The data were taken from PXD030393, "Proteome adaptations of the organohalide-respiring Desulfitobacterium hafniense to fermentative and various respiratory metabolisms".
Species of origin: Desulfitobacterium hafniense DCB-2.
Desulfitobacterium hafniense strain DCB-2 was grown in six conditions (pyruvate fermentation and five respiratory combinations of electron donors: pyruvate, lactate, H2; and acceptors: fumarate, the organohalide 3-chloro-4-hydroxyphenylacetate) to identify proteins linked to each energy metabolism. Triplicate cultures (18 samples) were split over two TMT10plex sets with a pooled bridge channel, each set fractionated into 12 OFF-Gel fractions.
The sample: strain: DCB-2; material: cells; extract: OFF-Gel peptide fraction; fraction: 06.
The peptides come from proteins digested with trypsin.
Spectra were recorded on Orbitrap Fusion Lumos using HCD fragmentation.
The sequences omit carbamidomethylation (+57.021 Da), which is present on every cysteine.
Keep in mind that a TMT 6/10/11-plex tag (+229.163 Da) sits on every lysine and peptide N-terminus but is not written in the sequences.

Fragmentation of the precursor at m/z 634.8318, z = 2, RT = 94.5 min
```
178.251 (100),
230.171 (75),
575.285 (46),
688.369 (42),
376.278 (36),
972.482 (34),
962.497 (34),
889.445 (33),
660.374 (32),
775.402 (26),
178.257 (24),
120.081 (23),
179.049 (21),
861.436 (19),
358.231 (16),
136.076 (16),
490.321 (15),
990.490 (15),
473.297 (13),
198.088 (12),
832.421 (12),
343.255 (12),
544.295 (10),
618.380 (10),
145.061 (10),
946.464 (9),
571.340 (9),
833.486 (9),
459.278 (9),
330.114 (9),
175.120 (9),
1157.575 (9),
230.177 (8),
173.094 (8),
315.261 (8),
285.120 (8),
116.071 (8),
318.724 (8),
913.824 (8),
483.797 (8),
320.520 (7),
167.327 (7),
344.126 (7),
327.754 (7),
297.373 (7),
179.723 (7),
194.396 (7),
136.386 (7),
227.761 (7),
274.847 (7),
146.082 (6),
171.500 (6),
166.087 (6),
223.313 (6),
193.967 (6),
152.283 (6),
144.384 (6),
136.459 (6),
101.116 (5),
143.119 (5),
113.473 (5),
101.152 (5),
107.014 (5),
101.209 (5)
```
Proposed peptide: QCGISGGTIF - 99%
Modified residues: only the fixed ones; Protein match: Nitrogen regulatory protein P-II (Dhaf_1144, B8G0Y8); Location: 31-40; Taxon: Desulfitobacterium hafniense; Measured neutral mass: 1267.649 Da; Termini: one end was not made by the enzyme
What each peak is: y1 (166.087) | b1 (358.231) | b3 (575.285) | b4 (688.369) | b5 (775.402) | b6 (832.421) | b7 (889.445) | b8 (990.490) | b8-H2O (972.482) | a4 (660.374) | a8 (962.497) | imm(F) (120.081) | tag ion (230.171)